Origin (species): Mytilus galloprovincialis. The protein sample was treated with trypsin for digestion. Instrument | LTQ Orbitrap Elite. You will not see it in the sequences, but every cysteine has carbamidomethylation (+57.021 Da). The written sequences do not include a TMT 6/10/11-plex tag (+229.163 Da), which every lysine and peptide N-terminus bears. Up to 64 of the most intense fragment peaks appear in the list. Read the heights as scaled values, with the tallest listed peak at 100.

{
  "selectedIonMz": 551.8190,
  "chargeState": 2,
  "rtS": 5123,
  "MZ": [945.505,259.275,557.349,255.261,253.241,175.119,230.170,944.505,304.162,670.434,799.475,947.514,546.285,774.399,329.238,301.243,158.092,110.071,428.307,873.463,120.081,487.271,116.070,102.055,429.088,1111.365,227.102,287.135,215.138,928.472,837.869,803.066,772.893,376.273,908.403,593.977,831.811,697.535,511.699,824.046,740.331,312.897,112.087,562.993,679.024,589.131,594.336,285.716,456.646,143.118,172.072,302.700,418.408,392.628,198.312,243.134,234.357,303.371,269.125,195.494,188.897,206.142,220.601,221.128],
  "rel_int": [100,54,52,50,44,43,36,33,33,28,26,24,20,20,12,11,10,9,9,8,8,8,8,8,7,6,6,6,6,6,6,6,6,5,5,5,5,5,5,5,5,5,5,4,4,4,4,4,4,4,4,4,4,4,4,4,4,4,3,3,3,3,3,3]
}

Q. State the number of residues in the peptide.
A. Residues: 7.

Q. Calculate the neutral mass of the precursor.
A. By the relation M = (m/z − 1.00728) × 2, M is 1101.623 Da.

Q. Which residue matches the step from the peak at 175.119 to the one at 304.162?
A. Difference 129.043, in line with glutamate (E) (residue mass 129.043).

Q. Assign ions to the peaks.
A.
102.055	imm(E)
112.087	imm(R-NH3)
158.092	y1-NH3
175.119	y1
230.170	cleaved tag
287.135	y2-NH3
301.243	a1
304.162	y2
329.238	b1
428.307	b2
546.285	y4
557.349	b3
670.434	b4
774.399	y6
799.475	b5

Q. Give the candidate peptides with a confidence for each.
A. VVELEER (confidence 99%)

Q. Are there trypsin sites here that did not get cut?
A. None.

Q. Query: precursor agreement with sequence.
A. Since the calculated m/z is 551.8189, the error works out to +0.2 ppm.

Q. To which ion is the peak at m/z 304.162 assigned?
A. The ion at m/z 304.162 is y2, corresponding to the last 2 residues (ER), charge 1+.

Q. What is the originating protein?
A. Large subunit ribosomal protein L48 (MGAL_10B024611, A0A8B6BZX3), residues 184 to 190.